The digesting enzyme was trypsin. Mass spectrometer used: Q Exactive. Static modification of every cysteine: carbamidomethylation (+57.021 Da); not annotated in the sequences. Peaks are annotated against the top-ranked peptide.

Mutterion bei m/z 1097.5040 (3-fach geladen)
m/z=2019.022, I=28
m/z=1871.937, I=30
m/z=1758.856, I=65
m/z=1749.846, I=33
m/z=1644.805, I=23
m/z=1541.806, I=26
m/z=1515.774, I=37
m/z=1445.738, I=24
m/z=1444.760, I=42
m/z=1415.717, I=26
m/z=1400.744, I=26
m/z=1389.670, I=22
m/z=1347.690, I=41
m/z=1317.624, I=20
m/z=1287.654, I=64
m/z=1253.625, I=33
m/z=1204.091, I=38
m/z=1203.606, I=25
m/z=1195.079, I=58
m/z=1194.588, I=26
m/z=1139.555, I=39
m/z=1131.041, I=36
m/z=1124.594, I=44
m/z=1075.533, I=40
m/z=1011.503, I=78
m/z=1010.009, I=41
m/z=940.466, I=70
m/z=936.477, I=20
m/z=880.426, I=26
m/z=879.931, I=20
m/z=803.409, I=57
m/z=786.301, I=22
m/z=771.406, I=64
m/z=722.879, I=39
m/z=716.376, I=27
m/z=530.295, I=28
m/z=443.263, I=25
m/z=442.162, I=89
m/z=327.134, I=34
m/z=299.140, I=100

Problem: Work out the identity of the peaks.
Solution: 443.263 [y(5)], 530.295 [y(6)], 716.376 [y(7)], 803.409 [y(8)], 940.466 [y(9)], 1011.503 [y(10)], 1124.594 [y(11)], 1287.654 [y(12)], 1400.744 [y(13)], 1515.774 [y(14)], 1644.805 [y(15)], 1758.856 [y(16)], 879.931 [y(16)^2], 1871.937 [y(17)], 936.477 [y(17)^2], 2019.022 [y(18)], 1010.009 [y(18)^2], 1075.533 [y(19)^2], 1139.555 [y(20)^2], 1317.624 [y(23)^2], 1389.670 [y(25)^2], 327.134 [b(2)], 442.162 [b(3)], 786.301 [b(7)], 1131.041 [y(20)-17^2], 1194.588 [y(21)-18^2], 1195.079 [y(21)-17^2], 299.140 [a(2)], 880.426 [y(16)^2 M+1]

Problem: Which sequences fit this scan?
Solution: YYDAGSEVQQMFINEDIYLAHSWSGPAAK
Reliability: 99%